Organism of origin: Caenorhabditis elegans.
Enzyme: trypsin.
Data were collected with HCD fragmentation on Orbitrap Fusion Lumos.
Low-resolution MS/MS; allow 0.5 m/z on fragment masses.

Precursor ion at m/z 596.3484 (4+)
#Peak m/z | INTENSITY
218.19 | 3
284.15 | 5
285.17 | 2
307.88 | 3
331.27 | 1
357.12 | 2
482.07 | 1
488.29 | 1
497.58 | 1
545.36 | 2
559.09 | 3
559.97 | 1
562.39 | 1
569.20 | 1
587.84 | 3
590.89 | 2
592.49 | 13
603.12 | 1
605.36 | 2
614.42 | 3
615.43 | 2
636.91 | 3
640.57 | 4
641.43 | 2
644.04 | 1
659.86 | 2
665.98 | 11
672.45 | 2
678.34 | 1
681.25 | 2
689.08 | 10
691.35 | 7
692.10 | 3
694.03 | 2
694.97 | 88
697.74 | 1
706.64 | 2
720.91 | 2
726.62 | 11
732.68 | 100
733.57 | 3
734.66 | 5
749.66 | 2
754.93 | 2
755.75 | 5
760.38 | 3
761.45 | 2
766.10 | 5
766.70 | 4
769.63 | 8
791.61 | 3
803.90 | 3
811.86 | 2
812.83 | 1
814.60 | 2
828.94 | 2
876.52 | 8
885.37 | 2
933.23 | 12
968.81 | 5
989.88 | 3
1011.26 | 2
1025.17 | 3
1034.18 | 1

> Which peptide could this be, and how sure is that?
1) STISSREIQTAVRLILPGELAK - 0.99

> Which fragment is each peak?
* 218.19 = y2
* 284.15 = b3-H2O
* 587.84 = b11 2+
* 640.57 = y12 2+
* 933.23 = b17 2+